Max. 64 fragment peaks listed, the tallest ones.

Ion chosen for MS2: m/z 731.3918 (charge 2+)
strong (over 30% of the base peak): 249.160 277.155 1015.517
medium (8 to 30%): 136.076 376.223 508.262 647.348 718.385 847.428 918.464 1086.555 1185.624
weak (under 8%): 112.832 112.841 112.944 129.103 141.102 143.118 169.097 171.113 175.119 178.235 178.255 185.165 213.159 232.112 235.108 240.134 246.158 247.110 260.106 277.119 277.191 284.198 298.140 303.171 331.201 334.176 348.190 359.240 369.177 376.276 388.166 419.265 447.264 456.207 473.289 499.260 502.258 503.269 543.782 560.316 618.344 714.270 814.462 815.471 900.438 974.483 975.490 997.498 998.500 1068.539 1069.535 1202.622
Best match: YLVAPAEASSNLAR
Reliability: confident
Modified residues: none
Chemical formula: C64H104N18O21
Calculated mass: 1460.7623 Da
Backbone bonds with an ion: 12 of 13
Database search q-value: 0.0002
Neutral mass: 1460.769 Da
Order not fixed by the main ion series: Y1-L2
Marked peaks: y1 (175.12) | y2 (246.16) | y3 (359.24) | y4 (473.29) | y5 (560.32) | y6 (647.35) | y7 (718.39) | y8 (847.43) | y9 (918.46) | y10 (1015.52) | y10^2 (508.26) | y11 (1086.56) | y11^2 (543.78) | y12 (1185.62) | b2 (277.16) | b3 (376.22) | b4 (447.26) | y10-H2O (997.50) | y10-NH3 (998.50) | y10-H2O^2 (499.26) | y11-H2O (1068.54) | y11-NH3 (1069.54) | a2 (249.16) | a4 (419.27) | internal AP-CO (141.10) | internal VA-CO (143.12) | internal AP (169.10) | internal VA (171.11) | internal LV-CO (185.17) | internal LV (213.16) | internal APA (240.13) | internal LVA (284.20) | internal PAE (298.14) | internal APAE (369.18) | internal PAEAS (456.21) | imm(Y) (136.08)

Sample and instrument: Sample from Moorella thermoacetica ATCC 39073. The sample: strain: ATCC 39073. Digestion was done with trypsin. The fragmentation method was HCD, and the measurements were made on Orbitrap Fusion Lumos.